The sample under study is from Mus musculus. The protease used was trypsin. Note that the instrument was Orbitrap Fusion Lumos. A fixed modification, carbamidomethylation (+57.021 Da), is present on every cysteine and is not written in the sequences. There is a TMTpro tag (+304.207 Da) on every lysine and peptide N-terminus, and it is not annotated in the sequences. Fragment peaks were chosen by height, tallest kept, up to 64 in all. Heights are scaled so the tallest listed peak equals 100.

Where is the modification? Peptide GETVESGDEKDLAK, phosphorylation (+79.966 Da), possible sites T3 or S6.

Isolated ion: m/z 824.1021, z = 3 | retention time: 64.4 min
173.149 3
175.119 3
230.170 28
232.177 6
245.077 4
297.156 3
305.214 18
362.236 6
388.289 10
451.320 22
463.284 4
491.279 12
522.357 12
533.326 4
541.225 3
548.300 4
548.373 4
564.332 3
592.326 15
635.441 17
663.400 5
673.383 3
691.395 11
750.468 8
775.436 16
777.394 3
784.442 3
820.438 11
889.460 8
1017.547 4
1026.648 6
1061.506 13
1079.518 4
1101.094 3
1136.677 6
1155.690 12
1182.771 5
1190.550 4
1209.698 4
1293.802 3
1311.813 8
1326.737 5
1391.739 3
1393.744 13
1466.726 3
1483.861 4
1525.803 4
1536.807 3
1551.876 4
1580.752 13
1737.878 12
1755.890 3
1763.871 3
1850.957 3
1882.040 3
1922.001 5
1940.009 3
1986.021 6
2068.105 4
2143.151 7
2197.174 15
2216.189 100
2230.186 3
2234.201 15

For b3 at 592.326, b4 at 691.395 and b5 at 820.438, S6 gives a match and placement on T3 gives none. The modification is assigned to S6: GETVES[Phospho]GDEKDLAK.

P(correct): 0.99
Marked peaks: 451.320 y1 | 522.357 y2 | 635.441 y3 | 750.468 y4 | 1182.771 y5 | 1311.813 y6 | 1483.861 y8 | 362.236 b1 | 491.279 b2 | 592.326 b3 | 691.395 b4 | 820.438 b5 | 1293.802 y6-H2O | 1882.040 y12-H3PO4 | 673.383 b4-H2O | 889.460 b6-H3PO4 | 1061.506 b8-H3PO4 | 1190.550 b9-H3PO4 | 1737.878 b11-H3PO4 | 1850.957 b12-H3PO4 | 1922.001 b13-H3PO4 | 463.284 a2 | 564.332 a3 | 663.400 a4 | 305.214 intact tag